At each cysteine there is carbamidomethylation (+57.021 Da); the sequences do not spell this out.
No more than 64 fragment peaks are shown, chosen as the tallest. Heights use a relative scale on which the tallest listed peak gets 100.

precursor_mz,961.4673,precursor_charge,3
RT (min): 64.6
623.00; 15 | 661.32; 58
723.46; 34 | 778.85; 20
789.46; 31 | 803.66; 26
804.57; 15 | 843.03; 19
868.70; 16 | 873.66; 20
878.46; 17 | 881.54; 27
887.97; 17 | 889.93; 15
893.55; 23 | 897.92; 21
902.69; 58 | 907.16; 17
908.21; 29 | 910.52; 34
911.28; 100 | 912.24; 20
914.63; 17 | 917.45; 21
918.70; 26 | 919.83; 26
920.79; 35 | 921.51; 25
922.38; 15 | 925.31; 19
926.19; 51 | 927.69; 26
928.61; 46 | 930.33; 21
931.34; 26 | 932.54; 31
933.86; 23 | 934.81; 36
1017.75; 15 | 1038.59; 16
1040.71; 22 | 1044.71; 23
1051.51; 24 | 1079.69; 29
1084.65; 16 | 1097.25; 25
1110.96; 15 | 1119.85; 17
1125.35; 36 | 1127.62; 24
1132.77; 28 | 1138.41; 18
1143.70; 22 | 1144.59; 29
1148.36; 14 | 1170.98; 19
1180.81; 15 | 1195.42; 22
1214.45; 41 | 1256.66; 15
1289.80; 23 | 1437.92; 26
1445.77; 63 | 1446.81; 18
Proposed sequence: KLEFDGLYITEQPSEDDIKGQWDR, 0.99
Formula: C128H192N32O44
Calculated mass: 2881.3770 Da
Mass error: +1.1 ppm
Matched intensity: 30%
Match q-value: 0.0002
Precursor neutral mass: 2881.380 Da
Order not fixed by the main ion series: K1-E3, F4-G6, Y8-I9, E11-Q12, P13-E15, D17-I18, G20-R24
Peaks accounted for:
1445.77 → y12
902.69 → y7 or y15^2
661.32 → y5
723.46 → y12^2
789.46 → y6
1079.69 → b9
1132.77 → y9
803.66 → b7
1437.92 → b12
1097.25 → y18^2
933.86 → b16^2
1040.71 → y17^2
1446.81 → y12+i
1017.75 → y8
1180.81 → b10
1256.66 → y21^2
804.57 → b7+i

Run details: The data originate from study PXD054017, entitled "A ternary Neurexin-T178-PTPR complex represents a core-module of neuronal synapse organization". Organisms in this study: Mus musculus and Rattus norvegicus. Sample details: material: brain membrane fraction; treatment: affinity purification with anti-GBRG2; method: Orbitrap Elite, CID top10. The digestion used trypsin. The fragments were produced by CID. Expect fragment mass errors of up to 0.5 m/z.